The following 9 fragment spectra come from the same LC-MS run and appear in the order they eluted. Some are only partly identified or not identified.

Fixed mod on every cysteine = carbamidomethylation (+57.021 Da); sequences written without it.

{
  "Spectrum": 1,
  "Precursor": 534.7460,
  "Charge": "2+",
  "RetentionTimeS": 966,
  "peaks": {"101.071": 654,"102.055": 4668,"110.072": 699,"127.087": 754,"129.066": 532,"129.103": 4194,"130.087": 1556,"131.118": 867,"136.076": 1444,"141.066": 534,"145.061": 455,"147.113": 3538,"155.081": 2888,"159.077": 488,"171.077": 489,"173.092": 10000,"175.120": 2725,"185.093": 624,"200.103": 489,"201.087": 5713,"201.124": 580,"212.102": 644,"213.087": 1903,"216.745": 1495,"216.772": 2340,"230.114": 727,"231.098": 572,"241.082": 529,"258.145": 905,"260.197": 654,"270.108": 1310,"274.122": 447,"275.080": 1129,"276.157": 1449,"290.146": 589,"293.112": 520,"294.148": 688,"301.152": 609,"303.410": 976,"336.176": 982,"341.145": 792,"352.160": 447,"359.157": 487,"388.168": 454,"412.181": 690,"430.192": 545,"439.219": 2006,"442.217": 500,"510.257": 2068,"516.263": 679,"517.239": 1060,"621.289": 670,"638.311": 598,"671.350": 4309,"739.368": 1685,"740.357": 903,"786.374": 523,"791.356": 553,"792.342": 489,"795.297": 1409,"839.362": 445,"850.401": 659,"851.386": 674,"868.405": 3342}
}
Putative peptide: AEETQAYEK 99%
Mods: none
Calculated monoisotopic mass: 1067.4771 Da
Matched intensity: 60%
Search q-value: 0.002
Neutral mass: 1067.477 Da
Peptide ends: one end was not made by the enzyme
Ions assigned: 147.113 [y1]; 276.157 [y2]; 439.219 [y3]; 510.257 [y4]; 638.311 [y5]; 739.368 [y6]; 868.405 [y7]; 201.087 [b2]; 129.103 [y1-H2O]; 130.087 [y1-NH3]; 258.145 [y2-H2O]; 621.289 [y5-NH3]; 850.401 [y7-H2O]; 851.386 [y7-NH3]; 173.092 [a2]; 200.103 [int QA]; 212.102 [int TQ-H2O]; 213.087 [int ET-H2O]; 230.114 [int TQ]; 231.098 [int ET]; 293.112 [int YE]; 301.152 [int TQA]; 341.145 [int ETQ-H2O]; 359.157 [int ETQ]; 430.192 [int ETQA]; 101.071 [Imm-Q]; 102.055 [Imm-E]; 136.076 [Imm-Y]

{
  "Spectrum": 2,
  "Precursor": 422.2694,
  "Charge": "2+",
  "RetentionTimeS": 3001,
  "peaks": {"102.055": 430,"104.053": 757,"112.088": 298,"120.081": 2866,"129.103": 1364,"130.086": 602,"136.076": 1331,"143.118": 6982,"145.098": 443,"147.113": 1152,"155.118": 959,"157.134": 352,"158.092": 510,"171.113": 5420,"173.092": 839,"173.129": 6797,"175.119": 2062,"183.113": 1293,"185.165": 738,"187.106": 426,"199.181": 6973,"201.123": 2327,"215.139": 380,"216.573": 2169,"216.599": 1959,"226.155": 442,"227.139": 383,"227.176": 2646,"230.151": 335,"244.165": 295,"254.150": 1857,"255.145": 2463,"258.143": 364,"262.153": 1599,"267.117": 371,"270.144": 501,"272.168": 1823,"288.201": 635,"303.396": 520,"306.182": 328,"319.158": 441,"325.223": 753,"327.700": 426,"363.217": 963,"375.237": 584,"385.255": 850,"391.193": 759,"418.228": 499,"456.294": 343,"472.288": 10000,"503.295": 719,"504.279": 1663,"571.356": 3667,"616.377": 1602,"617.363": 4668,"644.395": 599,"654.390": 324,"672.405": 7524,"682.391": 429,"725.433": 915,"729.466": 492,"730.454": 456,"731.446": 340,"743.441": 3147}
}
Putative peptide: none found
Neutral mass: 842.524 Da

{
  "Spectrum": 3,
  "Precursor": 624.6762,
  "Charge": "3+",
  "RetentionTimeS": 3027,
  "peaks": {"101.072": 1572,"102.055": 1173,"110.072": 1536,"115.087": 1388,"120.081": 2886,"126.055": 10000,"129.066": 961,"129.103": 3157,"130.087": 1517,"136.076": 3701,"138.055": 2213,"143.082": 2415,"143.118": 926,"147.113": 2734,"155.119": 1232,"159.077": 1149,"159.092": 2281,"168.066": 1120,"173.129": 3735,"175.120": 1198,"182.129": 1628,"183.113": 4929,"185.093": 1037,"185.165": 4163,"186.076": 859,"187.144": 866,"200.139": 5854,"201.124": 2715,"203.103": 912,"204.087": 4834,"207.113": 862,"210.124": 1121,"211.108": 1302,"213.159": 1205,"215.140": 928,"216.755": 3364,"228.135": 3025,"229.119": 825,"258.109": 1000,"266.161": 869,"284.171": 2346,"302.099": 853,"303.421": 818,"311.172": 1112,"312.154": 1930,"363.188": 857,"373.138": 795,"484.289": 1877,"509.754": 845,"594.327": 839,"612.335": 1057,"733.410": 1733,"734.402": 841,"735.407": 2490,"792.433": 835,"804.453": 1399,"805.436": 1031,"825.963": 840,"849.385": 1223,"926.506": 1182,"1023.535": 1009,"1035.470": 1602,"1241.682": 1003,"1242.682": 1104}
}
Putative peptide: QVTVTTLNTN[+203.0794]ISIHK 15%; else QVTVTTLN[+203.0794]TNISIHK 15%
The doubt is over which residue is modified.
Neutral mass: 1871.007 Da
Ions assigned, taking the likeliest candidate: 147.113 [y1]; 284.171 [y2]; 484.289 [y4]; 1242.682 [y9]; 228.135 [b2]; 129.103 [y1-H2O]; 130.087 [y1-NH3]; 266.161 [y2-H2O]; 210.124 [b2-H2O]; 211.108 [b2-NH3]; 311.172 [b3-H2O]; 312.154 [b3-NH3]; 612.335 [b6-H2O]; 101.072 [a1]; 200.139 [a2]; 110.072 [Imm-H]

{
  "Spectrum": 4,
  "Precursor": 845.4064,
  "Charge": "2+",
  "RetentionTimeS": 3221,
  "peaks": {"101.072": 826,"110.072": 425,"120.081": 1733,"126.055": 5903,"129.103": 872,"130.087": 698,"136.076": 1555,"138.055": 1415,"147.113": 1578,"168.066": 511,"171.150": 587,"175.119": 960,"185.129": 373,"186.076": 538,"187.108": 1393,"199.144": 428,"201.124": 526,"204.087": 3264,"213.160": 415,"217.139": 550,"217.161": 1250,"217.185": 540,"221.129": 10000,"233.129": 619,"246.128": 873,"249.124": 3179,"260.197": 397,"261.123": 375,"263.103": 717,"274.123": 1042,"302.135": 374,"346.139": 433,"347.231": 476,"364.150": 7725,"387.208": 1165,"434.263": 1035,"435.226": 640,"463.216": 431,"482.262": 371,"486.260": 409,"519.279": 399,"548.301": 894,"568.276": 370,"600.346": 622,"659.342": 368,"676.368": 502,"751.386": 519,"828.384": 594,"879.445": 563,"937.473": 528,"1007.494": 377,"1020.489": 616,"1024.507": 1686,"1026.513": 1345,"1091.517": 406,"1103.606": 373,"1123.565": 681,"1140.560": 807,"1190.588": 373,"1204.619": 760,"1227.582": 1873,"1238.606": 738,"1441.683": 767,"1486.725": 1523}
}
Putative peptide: TFDVSNFQN[+203.0794]SSIK 85%
Mods: an N-acetylhexosamine on N9
Calculated monoisotopic mass: 1688.7893 Da
Matched intensity: 52%
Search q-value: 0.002
Neutral mass: 1688.798 Da
Ions assigned: 147.113 [y1]; 260.197 [y2]; 347.231 [y3]; 434.263 [y4]; 751.386 [y5]; 879.445 [y6]; 1026.513 [y7]; 1140.560 [y8]; 1227.582 [y9]; 1441.683 [y11]; 249.124 [b2]; 364.150 [b3]; 463.216 [b4]; 129.103 [y1-H2O]; 130.087 [y1-NH3]; 346.139 [b3-H2O]; 221.129 [a2]; 435.226 [a4]; 187.108 [int VS]; 201.124 [int SI]; 263.103 [int FD]; 302.135 [int DVS]; 101.072 [Imm-Q]; 120.081 [Imm-F]

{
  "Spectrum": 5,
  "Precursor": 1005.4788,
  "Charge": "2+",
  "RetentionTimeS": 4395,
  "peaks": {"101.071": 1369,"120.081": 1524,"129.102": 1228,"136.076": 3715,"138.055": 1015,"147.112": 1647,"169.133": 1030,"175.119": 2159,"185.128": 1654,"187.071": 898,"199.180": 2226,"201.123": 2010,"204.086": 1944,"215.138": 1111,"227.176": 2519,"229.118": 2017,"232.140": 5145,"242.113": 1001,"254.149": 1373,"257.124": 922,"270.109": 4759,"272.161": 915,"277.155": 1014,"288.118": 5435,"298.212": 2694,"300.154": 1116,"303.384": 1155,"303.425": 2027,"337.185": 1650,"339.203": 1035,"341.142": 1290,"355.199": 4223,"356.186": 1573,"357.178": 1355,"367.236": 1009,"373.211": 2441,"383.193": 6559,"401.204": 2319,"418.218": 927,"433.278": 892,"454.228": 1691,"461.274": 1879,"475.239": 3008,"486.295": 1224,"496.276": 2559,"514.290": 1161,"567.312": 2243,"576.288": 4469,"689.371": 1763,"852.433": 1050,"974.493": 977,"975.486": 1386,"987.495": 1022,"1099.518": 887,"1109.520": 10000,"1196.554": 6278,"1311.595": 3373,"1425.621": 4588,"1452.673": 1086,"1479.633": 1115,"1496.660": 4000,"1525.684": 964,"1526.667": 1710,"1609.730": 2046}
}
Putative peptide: EGTILANN[+0.9840]SPCYITGWGR 95%
Mods: deamidation on N8
Calculated monoisotopic mass: 2008.9313 Da
Matched intensity: 68%
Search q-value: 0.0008
Neutral mass: 2008.943 Da
Ions assigned: 175.119 [y1]; 232.140 [y2]; 418.218 [y3]; 475.239 [y4]; 576.288 [y5]; 689.371 [y6]; 852.433 [y7]; 1109.520 [y9]; 1196.554 [y10]; 1311.595 [y11]; 1425.621 [y12]; 1496.660 [y13]; 1609.730 [y14]; 187.071 [b2]; 288.118 [b3]; 401.204 [b4]; 514.290 [b5]; 1479.633 [y13-NH3]; 270.109 [b3-H2O]; 383.193 [b4-H2O]; 496.276 [b5-H2O]; 567.312 [b6-H2O]; 373.211 [a4]; 486.295 [a5]; 185.128 [int LA]; 199.180 [int IL-CO]; 215.138 [int TI]; 227.176 [int IL]; 254.149 [int GTI-H2O]; 272.161 [int GTI]; 277.155 [int YI]; 298.212 [int ILA]; 136.076 [Imm-Y]

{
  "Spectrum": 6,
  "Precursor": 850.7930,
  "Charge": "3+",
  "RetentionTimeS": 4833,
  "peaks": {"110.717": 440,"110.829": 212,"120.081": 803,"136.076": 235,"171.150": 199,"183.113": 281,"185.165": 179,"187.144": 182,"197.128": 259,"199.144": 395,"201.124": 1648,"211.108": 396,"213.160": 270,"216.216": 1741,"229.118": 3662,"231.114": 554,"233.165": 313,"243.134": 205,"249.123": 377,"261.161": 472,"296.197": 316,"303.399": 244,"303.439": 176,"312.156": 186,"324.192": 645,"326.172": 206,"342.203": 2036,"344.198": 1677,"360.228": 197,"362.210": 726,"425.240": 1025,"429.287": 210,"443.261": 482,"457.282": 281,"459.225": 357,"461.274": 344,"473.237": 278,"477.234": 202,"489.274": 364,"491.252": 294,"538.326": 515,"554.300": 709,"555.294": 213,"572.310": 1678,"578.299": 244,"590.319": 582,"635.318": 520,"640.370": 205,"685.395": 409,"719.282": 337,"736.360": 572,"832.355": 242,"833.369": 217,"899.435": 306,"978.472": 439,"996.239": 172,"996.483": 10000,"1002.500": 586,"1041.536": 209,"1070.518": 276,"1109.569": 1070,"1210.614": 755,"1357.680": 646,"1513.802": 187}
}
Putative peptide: QPQITQREVIFTIPYTGCGTIK 90%
Mods: only the fixed ones
Calculated monoisotopic mass: 2549.3312 Da
Matched intensity: 68%
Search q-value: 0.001
Neutral mass: 2549.357 Da
Peptide ends: one end was not made by the enzyme
Ions assigned: 578.299 [y5]; 635.318 [y6]; 736.360 [y7]; 899.435 [y8]; 996.483 [y9]; 1109.569 [y10]; 555.294 [y10++]; 1210.614 [y11]; 1357.680 [y12]; 491.252 [b8++]; 201.124 [y4-NH3++]; 978.472 [y9-H2O]; 185.165 [int VI-CO]; 211.108 [int EV-H2O]; 213.160 [int VI]; 229.118 [int EV]; 231.114 [int FT-H2O]; 233.165 [int IF-CO]; 249.123 [int FT]; 261.161 [int IF]; 324.192 [int EVI-H2O]; 342.203 [int EVI]; 344.198 [int IFT-H2O]; 360.228 [int VIF]; 362.210 [int IFT]; 461.274 [int VIFT]; 489.274 [int EVIF]; 120.081 [Imm-F]; 136.076 [Imm-Y]

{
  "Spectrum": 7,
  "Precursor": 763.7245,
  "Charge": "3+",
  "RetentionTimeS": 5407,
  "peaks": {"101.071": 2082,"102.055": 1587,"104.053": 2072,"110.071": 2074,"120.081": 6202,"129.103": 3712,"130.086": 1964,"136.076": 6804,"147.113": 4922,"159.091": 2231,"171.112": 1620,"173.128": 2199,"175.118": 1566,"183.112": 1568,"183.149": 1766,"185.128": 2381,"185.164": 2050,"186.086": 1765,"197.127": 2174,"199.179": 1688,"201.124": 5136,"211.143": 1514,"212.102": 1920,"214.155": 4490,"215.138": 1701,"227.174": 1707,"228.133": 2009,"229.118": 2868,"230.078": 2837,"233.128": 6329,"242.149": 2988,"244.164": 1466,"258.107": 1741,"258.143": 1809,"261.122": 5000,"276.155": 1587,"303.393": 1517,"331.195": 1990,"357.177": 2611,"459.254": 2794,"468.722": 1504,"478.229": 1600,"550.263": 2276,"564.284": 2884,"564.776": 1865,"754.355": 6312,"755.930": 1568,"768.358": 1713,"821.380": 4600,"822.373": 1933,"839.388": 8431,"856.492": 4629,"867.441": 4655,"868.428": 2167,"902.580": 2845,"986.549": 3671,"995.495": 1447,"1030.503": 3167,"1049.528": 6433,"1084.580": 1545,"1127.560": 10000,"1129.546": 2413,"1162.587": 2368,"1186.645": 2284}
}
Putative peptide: DVIHTDSAPIIPYLGFGMSQK 99%
Mods: none
Calculated monoisotopic mass: 2288.1511 Da
Matched intensity: 55%
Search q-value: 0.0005
Neutral mass: 2288.152 Da
Peptide ends: one end was not made by the enzyme
Ions assigned: 147.113 [y1]; 550.263 [y5]; 754.355 [y7]; 867.441 [y8]; 1030.503 [y9]; 1127.560 [y10]; 564.284 [y10++]; 233.128 [b4++]; 768.358 [b7]; 839.388 [b8]; 468.722 [b9++]; 1049.528 [b10]; 129.103 [y1-H2O]; 130.086 [y1-NH3]; 258.143 [y2-NH3]; 821.380 [b8-H2O]; 171.112 [int LG]; 183.149 [int PI-CO]; 199.179 [int II-CO]; 211.143 [int PI]; 227.174 [int II]; 261.122 [int PY]; 101.071 [Imm-Q]; 104.053 [Imm-M]; 110.071 [Imm-H]; 120.081 [Imm-F]; 136.076 [Imm-Y]

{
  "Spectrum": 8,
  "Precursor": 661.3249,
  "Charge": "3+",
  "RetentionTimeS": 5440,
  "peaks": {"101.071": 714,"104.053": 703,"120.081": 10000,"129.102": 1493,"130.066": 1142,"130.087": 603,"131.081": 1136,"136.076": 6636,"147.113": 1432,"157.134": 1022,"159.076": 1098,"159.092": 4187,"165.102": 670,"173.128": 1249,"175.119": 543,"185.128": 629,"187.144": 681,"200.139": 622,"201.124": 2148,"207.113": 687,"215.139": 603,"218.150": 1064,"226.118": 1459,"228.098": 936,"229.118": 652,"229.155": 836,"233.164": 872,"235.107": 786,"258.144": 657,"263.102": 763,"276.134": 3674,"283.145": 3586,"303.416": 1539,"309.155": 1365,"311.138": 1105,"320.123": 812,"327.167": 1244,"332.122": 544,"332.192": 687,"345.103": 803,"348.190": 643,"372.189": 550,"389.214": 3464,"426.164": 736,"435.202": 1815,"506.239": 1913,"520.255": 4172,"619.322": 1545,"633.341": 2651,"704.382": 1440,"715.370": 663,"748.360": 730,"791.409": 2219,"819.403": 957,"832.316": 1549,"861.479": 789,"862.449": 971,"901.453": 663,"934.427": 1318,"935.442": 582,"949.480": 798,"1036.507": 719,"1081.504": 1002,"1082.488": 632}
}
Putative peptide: FQIPQTWFDAELACQK 99%
Mods: only the fixed ones
Calculated monoisotopic mass: 1980.9404 Da
Matched intensity: 43%
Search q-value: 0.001
Neutral mass: 1980.953 Da
Peptide ends: one end was not made by the enzyme
Ions assigned: 147.113 [y1]; 435.202 [y3]; 506.239 [y4]; 619.322 [y5]; 748.360 [y6]; 819.403 [y7]; 934.427 [y8]; 1081.504 [y9]; 276.134 [b2]; 389.214 [b3]; 715.370 [b6]; 901.453 [b7]; 129.102 [y1-H2O]; 130.087 [y1-NH3]; 258.144 [y2-NH3]; 372.189 [b3-NH3]; 309.155 [int PQT-H2O]; 327.167 [int PQT]; 101.071 [Imm-Q]; 120.081 [Imm-F]; 159.092 [Imm-W]

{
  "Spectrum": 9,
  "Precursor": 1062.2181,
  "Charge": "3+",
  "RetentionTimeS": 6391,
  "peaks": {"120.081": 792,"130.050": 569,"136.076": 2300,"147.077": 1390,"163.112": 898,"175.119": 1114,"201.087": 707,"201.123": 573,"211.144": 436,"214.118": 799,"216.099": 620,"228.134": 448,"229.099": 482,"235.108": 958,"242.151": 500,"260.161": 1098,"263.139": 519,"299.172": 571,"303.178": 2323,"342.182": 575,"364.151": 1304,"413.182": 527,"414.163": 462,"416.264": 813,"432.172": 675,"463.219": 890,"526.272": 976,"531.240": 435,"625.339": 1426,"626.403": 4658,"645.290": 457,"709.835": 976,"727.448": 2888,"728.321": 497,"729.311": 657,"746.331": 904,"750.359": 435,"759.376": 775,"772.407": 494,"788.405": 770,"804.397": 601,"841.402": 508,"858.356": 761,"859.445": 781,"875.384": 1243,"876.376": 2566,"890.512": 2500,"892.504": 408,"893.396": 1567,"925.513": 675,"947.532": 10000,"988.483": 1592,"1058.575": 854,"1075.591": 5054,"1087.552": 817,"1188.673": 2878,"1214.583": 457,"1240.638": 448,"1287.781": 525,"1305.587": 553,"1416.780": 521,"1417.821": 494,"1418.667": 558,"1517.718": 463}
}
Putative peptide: VNTDTNTFPSPM[+15.9949]IVYAEVLQGYTPIIGAR picked at isotope +1 80%
Neutral mass: 3183.632 Da (M+1 peak)
Ions assigned: 175.119 [y1]; 303.178 [y3]; 416.264 [y4]; 626.403 [y6]; 727.448 [y7]; 890.512 [y8]; 947.532 [y9]; 1075.591 [y10]; 1188.673 [y11]; 1416.780 [y13]; 214.118 [b2]; 531.240 [b5]; 645.290 [b6]; 746.331 [b7]; 893.396 [b8]; 1058.575 [y10-NH3]; 728.321 [b7-H2O]; 729.311 [b7-NH3]; 875.384 [b8-H2O]; 876.376 [b8-NH3]; 201.087 [int AE]; 211.144 [int PI]; 216.099 [int NT]; 235.108 [int YA]; 242.151 [int LQ]; 263.139 [int VY]; 299.172 [int LQG]; 364.151 [int YAE]; 432.172 [int NTDT]; 463.219 [int VYAE]; 120.081 [Imm-F]; 136.076 [Imm-Y]

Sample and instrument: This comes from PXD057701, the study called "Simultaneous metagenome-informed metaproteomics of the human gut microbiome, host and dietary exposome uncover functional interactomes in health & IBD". The study covers Homo sapiens and Mus musculus. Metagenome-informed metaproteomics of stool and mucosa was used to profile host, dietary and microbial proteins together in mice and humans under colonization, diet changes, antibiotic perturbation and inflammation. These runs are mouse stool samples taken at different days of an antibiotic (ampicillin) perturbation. Digestion: trypsin. The technique used to fragment the peptides was HCD.